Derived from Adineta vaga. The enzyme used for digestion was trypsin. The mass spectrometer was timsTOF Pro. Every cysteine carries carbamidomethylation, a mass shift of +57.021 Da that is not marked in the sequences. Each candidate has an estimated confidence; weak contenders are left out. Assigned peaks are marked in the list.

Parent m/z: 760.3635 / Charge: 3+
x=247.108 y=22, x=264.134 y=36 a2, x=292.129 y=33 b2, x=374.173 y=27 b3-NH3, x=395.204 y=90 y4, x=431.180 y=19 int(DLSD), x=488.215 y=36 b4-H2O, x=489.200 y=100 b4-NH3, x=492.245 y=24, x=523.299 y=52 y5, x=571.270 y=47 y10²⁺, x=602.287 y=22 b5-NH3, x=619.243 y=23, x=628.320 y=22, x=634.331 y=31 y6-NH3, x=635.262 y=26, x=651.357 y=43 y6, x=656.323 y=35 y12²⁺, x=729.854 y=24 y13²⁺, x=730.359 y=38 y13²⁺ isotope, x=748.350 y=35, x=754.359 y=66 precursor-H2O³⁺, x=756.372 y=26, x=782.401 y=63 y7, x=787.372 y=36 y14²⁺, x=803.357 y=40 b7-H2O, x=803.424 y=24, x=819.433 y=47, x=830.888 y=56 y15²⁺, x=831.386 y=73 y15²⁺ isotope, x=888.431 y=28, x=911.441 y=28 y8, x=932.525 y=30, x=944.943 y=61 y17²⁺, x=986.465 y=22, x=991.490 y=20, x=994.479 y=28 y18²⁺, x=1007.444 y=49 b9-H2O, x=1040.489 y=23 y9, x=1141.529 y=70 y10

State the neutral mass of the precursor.
2278.069 Da [(m/z − 1.00728) × 3].

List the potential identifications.
1. QYVDLSDFGITEEMQKPAAH - high